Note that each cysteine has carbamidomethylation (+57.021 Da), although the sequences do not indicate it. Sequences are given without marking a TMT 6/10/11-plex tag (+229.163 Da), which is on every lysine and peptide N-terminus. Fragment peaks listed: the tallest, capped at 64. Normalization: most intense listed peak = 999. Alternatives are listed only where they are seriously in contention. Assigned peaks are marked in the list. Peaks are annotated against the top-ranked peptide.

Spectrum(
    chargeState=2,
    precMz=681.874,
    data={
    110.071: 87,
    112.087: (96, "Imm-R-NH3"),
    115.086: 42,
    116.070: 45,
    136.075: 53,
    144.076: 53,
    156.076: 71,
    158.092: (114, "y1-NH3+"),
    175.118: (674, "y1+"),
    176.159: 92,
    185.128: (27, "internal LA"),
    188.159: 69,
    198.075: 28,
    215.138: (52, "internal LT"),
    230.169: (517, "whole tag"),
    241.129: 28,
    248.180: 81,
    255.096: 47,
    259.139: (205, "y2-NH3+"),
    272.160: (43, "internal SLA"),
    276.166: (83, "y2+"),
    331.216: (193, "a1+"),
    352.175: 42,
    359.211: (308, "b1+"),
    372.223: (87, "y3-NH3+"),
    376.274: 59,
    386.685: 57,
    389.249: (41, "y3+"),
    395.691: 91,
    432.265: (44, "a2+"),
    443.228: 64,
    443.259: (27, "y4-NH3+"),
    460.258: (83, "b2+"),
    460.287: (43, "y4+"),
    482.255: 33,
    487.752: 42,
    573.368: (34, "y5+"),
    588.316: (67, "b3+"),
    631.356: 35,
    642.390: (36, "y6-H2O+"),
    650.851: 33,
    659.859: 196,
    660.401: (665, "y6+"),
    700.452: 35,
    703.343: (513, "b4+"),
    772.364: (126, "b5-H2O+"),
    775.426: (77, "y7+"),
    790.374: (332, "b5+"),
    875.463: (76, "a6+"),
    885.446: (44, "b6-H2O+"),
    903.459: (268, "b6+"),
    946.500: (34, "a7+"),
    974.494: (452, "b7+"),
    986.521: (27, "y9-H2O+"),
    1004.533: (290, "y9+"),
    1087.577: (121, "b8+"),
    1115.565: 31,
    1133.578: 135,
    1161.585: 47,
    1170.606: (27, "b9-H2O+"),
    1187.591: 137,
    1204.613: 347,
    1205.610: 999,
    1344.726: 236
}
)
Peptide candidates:
1) ETQDSLALTR	0.99
Formula: C54[13C]4H100N15[15N]O21
Calculated mass: 1361.7353 Da
Explained intensity: 64%
Cleavages seen: 9 of 9
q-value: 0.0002
Taxon: Nematostella vectensis
Neutral mass: 1361.733 Da
Stretches of unproven order: none

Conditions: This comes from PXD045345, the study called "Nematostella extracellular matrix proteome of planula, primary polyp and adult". Species: Nematostella vectensis. The sample: material: decellularized mesoglea (extracellular matrix). Peptides were generated by digestion with trypsin. Note that the instrument was Q Exactive.